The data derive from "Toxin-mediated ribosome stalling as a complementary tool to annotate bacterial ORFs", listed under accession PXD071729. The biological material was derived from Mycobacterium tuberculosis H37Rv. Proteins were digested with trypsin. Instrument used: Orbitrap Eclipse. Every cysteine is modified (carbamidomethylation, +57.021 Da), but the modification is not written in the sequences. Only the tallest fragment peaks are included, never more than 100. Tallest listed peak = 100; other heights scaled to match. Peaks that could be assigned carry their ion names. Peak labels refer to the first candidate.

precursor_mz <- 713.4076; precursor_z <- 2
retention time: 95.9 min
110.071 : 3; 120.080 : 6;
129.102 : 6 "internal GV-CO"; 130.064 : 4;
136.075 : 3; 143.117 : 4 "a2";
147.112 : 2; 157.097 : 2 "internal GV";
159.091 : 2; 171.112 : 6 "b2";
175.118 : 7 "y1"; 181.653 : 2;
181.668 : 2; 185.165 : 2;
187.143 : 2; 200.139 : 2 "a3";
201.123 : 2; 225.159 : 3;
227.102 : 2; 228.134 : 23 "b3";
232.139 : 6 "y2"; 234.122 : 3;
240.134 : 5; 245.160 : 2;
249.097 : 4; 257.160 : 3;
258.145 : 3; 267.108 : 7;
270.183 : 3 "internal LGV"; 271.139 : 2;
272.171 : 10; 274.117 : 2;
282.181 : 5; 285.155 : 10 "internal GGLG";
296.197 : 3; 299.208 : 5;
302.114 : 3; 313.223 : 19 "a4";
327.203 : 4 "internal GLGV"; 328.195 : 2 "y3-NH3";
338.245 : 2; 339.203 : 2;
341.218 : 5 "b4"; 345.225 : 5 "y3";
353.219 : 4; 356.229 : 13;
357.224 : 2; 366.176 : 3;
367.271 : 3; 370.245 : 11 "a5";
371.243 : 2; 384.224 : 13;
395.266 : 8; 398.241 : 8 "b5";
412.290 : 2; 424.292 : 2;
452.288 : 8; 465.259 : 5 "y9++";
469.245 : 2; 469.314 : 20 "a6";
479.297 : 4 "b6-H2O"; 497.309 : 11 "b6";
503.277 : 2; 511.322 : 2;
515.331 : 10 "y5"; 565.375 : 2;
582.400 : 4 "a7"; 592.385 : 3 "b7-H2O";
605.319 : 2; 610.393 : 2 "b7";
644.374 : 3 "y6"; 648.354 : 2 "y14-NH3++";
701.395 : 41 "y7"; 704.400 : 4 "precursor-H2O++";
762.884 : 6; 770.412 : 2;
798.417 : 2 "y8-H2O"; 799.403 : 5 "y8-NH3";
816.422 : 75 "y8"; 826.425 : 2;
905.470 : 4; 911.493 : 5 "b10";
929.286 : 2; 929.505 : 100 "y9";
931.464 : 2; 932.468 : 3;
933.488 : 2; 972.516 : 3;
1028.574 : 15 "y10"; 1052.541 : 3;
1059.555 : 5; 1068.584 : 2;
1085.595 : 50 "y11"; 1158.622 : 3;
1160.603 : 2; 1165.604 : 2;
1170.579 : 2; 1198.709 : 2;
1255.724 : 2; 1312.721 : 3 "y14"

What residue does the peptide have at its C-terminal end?
The residue is arginine (R).

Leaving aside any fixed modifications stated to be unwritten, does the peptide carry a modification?
Yes, deamidation on N8.

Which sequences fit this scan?
- LGGLGVLN[+0.9840]GEGLIGR: 99%

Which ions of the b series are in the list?
b2, b3, b4, b5, b6, b7 and b10.

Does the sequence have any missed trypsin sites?
No.

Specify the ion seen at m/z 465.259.
The peak at m/z 465.259 is assigned to y9++, which represents the last 9 residues (LNGEGLIGR), charge 2+.